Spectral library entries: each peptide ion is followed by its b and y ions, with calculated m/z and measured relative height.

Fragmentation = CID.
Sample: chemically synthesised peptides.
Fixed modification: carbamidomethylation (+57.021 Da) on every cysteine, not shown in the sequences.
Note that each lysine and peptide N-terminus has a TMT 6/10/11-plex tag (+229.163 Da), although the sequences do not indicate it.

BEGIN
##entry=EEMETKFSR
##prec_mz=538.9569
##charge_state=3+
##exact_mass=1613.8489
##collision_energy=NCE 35
M/Z  abundance (%)  ion
175.119  13  y1+
262.151  3  y2+
359.213  15  b1+
383.742  8  y4++
409.219  8  y3+
434.266  95  y5++
488.255  49  b2+
498.787  13  y6++
564.308  46  y7++
603.826  62  b6++
619.296  26  b3+
628.829  18  y8++
677.360  62  b7++
720.876  100  b8++
748.339  46  b4+
766.477  3  y4+
849.386  3  b5+
867.525  3  y5+
END

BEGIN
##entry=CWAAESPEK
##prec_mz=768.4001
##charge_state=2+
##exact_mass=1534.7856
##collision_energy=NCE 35
M/Z  abundance (%)  ion
345.205  1  y4++
376.276  42  y1+
390.201  32  b1+
445.245  2  y6++
505.318  5  y2+
576.280  30  b2+
602.371  65  y3+
647.317  49  b3+
689.403  100  y4+
718.354  44  b4+
818.446  27  y5+
847.397  81  b5+
889.483  49  y6+
934.429  46  b6+
960.520  46  y7+
1031.482  2  b7+
1146.599  37  y8+
1160.524  20  b8+
END

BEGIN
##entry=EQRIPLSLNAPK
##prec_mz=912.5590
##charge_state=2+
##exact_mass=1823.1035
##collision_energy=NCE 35
M/Z  abundance (%)  ion
359.213  4  b1+
376.276  12  y1+
473.328  58  y2+
486.308  1  y7++
487.271  2  b2+
527.316  2  b7++
544.366  11  y3+
583.858  2  b8++
640.880  4  b9++
643.372  21  b3+
658.409  14  y4+
669.427  2  y10++
676.398  10  b10++
724.925  27  b11++
733.456  100  y11++
756.457  17  b4+
771.493  7  y5+
858.525  30  y6+
966.593  10  b6+
1053.625  5  b7+
1068.661  36  y8+
1166.709  9  b8+
1181.745  13  y9+
1280.752  19  b9+
1337.847  2  y10+
1351.790  44  b10+
1448.842  4  b11+
1465.905  5  y11+
END

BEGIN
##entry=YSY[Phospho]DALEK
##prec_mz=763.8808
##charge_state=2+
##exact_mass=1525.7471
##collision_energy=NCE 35
M/Z  abundance (%)  ion
376.276  43  y1+
393.234  21  b1+
480.266  5  b2+
505.318  24  y2+
618.402  14  y3+
689.440  100  y4+
804.466  8  y5+
838.322  99  b4+
909.359  18  b5+
1022.443  21  b6+
1047.496  6  y6+
1134.528  30  y7+
1151.486  40  b7+
END

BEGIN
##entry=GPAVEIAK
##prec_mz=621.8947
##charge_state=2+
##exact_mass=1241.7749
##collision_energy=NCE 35
M/Z  abundance (%)  ion
287.192  43  b1+
345.223  1  y4++
376.276  64  y1+
384.244  4  b2+
447.313  81  y2+
455.282  44  b3+
478.803  10  y7++
554.350  75  b4+
560.397  92  y3+
683.393  98  b5+
689.440  100  y4+
788.508  40  y5+
796.477  48  b6+
859.545  9  y6+
867.514  45  b7+
956.598  74  y7+
END